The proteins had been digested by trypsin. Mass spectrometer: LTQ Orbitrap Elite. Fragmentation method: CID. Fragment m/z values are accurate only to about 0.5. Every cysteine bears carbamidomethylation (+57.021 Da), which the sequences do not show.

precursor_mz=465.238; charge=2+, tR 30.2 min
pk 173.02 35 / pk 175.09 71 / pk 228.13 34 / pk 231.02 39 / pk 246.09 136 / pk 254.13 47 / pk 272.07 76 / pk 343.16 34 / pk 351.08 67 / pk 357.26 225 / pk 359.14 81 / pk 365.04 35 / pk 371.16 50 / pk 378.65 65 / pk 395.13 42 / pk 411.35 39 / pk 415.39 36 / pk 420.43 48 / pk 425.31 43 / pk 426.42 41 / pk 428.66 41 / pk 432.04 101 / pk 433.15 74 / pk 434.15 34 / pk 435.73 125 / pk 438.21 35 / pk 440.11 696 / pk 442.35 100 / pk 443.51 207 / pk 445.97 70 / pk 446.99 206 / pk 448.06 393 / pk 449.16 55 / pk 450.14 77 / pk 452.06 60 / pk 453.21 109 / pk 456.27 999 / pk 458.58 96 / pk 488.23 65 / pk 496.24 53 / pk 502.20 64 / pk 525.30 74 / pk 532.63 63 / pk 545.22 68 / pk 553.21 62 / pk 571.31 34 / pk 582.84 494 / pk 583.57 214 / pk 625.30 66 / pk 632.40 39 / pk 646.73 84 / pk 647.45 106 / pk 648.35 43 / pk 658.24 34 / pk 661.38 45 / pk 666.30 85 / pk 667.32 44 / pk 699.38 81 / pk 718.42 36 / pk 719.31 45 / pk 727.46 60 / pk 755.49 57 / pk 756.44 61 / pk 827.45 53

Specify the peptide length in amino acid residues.
The peptide is 8 residues long.

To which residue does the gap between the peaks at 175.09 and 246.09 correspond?
The spacing comes out at 71.00. That corresponds to alanine (A), residue mass 71.04.

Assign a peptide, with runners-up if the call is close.
1. ETQDLPAR - high

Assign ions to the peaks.
y1 = 175.09, y2-H2O = 228.13, b2 = 231.02, y2 = 246.09, y3 = 343.16, b3 = 359.14, y5-H2O = 553.21, y5 = 571.31, b6-H2O = 666.30, y6 = 699.38, b7 = 755.49

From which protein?
Ankyrin repeat and LEM domain-containing protein 1 (ANKLE1, Q8NAG6), residues 460 to 467.

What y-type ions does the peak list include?
y1, y2, y3, y5 and y6.

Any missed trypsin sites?
Zero missed sites.

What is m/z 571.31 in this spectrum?
m/z 571.31 corresponds to y5, i.e. the last 5 residues (DLPAR), charge 1+.